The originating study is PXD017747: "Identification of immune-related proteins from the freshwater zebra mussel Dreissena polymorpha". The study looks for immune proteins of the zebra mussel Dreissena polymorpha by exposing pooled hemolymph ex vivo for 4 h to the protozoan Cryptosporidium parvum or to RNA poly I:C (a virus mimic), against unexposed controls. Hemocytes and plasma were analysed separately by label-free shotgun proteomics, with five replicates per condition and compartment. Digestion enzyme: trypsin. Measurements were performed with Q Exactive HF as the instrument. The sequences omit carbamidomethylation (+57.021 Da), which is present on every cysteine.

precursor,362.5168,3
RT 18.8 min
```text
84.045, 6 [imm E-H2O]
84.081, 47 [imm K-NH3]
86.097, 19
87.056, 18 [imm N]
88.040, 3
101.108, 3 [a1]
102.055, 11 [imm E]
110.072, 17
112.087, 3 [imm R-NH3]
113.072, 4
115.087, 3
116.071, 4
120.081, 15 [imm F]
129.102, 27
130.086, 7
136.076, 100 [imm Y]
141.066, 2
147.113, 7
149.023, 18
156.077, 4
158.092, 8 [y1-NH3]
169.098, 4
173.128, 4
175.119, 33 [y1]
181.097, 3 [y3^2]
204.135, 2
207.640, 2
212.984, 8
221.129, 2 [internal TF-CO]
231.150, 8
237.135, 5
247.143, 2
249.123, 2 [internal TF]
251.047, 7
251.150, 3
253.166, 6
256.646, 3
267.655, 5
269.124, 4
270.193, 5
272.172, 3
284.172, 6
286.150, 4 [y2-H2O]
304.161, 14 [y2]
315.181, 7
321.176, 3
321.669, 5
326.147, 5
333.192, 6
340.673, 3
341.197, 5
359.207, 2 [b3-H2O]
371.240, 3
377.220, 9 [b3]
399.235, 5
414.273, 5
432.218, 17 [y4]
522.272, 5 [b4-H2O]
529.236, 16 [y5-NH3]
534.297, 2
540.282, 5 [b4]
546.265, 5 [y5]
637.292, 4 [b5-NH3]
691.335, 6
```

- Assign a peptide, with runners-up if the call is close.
  1. KTFYNAGER (secure)

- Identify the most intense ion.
  m/z 136.076: imm Y, the immonium ion of tyrosine.

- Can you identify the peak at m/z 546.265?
  m/z 546.265 is y5: the last 5 residues (NAGER), charge 1+.

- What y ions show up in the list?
  y1, y2, y3, y4 and y5.